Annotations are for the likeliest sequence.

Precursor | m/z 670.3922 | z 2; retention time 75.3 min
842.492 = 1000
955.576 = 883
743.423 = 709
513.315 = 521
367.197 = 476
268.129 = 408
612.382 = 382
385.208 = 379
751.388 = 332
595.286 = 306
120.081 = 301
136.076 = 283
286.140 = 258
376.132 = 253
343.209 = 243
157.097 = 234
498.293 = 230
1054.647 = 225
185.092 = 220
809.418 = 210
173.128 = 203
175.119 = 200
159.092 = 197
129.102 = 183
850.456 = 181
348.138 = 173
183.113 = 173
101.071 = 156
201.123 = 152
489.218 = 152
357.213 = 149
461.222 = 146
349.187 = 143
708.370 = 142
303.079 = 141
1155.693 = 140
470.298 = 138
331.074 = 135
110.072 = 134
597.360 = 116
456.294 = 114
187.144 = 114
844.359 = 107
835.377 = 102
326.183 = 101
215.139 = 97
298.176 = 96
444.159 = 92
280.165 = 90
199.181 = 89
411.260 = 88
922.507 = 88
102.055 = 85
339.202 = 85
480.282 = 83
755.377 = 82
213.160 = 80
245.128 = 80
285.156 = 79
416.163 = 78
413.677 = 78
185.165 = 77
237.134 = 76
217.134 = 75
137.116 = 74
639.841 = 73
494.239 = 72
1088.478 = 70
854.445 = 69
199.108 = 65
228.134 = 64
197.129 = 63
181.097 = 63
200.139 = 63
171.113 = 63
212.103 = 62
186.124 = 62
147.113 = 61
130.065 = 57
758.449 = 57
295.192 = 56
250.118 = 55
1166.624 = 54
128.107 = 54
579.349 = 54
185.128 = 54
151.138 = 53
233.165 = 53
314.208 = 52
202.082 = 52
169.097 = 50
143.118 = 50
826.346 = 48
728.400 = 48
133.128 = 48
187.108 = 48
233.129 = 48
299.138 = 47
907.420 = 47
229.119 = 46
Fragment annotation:
- internal GL-CO, 143.118
- a2, 157.097
- internal PA, 169.097
- internal GL, 171.113
- internal TV-CO, 173.128
- y1, 175.119
- internal PT-H2O, 181.097
- internal TV-H2O, 183.113
- b2, 185.092
- internal VI-CO, 185.165
- internal PT, 199.108
- internal TV, 201.123
- internal VI, 213.160
- b3-H2O, 268.129
- internal PTV-H2O, 280.165
- b3, 286.140
- internal PTV, 298.176
- internal TVI, 314.208
- y3-NH3, 326.183
- internal GLPA, 339.202
- y3, 343.209
- a4, 357.213
- b4-H2O, 367.197
- b4, 385.208
- internal PTVI, 411.260
- y4, 456.294
- a5, 470.298
- b5-H2O, 480.282
- b5, 498.293
- y5, 513.315
- b6-H2O, 579.349
- b6, 597.360
- y6, 612.382
- b7, 728.400
- y7, 743.423
- y8, 842.492
- y9, 955.576
- y10, 1054.647
- y11, 1155.693
Best candidate: SPTVIVMVGLPAR
Assignment confidence: confident, 99%
Competing matches: -
Elemental formula: C60H106N16O16S; Calculated monoisotopic mass: 1338.7693 Da; Precursor mass error: +0.4 ppm; Explained intensity: 57%; Backbone bonds with an ion: 10 of 12; From protein: 6-phosphofructo-2-kinase/fructose-2,6-bisphosphatase 3 (PFKFB3, Q16875); Residues: 34-46; Protein's organism: Homo sapiens; Precursor neutral mass: 1338.770 Da; Residues whose order the peaks leave open: S1-P2, P11-A12

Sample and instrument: Taxon: Homo sapiens. Experimental condition: strain: A549; material: cells; treatment: TNF-alpha; extract: FLAG-TNF receptor complex pull-down, in-gel digestion; method: SILAC labelling; fraction: 6. Peptides were fragmented with HCD.